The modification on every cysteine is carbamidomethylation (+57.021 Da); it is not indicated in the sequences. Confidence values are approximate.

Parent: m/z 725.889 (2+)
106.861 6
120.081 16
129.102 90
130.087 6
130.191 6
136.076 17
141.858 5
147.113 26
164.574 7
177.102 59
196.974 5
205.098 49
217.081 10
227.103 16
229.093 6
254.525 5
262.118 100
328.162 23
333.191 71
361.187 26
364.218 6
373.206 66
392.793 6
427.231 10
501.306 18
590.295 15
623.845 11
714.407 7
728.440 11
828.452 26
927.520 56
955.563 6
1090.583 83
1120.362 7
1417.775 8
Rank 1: GFGVYVNNVKPEK (confidence 0.99)
Share of listed intensity explained: 88%; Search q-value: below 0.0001; From protein: Putative UDP-glucose-hexose-1-phosphate uridylyltransferase (galT, A0A060HP03); Residues: 315-327; Order not fixed by the main ion series: G1-F2, N8-V9, P11-E12
Fragment matches:
106.861 6 unassigned
120.081 16 F immonium
129.102 90 y1-H2O+
130.087 6 y1-NH3+
130.191 6 unassigned
136.076 17 Y immonium
141.858 5 unassigned
147.113 26 y1+
164.574 7 unassigned
177.102 59 a2+
196.974 5 unassigned
205.098 49 b2+
217.081 10 unassigned
227.103 16 int PE
229.093 6 int NN
254.525 5 unassigned
262.118 100 b3+
328.162 23 int VNN
333.191 71 a4+
361.187 26 b4+
364.218 6 unassigned
373.206 66 y3+
392.793 6 unassigned
427.231 10 int VNNV
501.306 18 y4+
590.295 15 unassigned
623.845 11 y11++
714.407 7 y6+
728.440 11 unassigned
828.452 26 y7+
927.520 56 y8+
955.563 6 unassigned
1090.583 83 y9+
1120.362 7 unassigned
1417.775 8 unassigned

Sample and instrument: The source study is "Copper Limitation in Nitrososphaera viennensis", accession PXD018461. Species of origin: Nitrososphaera viennensis EN76. The sample: strain: EN76; material: cells; treatment: copper limitation (TETA chelator); time: 13 days; extract: TRIzol protein extract. Enzyme used for proteolysis: trypsin. Measured on Q Exactive Plus. Note that fragments of known charge are reported as if singly charged.